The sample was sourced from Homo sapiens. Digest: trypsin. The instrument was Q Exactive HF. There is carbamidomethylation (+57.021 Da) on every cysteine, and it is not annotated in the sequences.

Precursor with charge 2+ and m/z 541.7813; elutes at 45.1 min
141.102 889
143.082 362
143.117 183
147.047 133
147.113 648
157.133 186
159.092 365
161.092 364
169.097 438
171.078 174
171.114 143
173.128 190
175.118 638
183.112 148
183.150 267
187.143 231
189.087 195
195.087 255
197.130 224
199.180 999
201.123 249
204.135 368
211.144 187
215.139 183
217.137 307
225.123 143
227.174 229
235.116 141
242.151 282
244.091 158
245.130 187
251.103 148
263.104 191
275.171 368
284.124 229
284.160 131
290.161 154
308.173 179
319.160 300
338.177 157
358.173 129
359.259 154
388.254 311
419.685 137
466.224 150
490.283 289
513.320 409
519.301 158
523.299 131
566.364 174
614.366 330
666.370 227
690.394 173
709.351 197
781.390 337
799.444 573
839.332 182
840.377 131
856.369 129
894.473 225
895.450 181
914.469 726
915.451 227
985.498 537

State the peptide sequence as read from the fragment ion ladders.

The neutral mass calculated from the precursor m/z 541.7813 and charge 2+ is 1081.548 Da.

The y series is read from the C-terminus and starts from water plus a proton (19.018):
y1 147.113: +128.095 = K
y(n) 275.171: +128.058 = a gap consistent with Q, or A + G
y(n) 388.254: +113.083 = L/I
y(n) 519.301: +131.047 = M
y(n) 666.370: +147.069 = F
y(n) 781.390: +115.020 = D
y(n) 894.473: +113.083 = L/I
How far from the last y ion to MH+? 188.08 = a gap consistent with S + T

These singly charged ions give only part of the sequence: {188.08}LDFML{128.058}K. L = Leu or Ile.

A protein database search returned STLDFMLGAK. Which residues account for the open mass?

ST weighs 188.080, for the gap of 188.08.
GA weighs 128.059, for the gap of 128.058.
The peptide's calculated mass is 1081.548 Da.

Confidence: very strong, 99%
Fragment matches:
147.113 → y1
161.092 → a2
171.078 → b2-H2O
189.087 → b2
201.123 → y2-NH3
275.171 → y3
284.160 → b3-H2O
388.254 → y4
519.301 → y5
666.370 → y6
781.390 → y7
894.473 → y8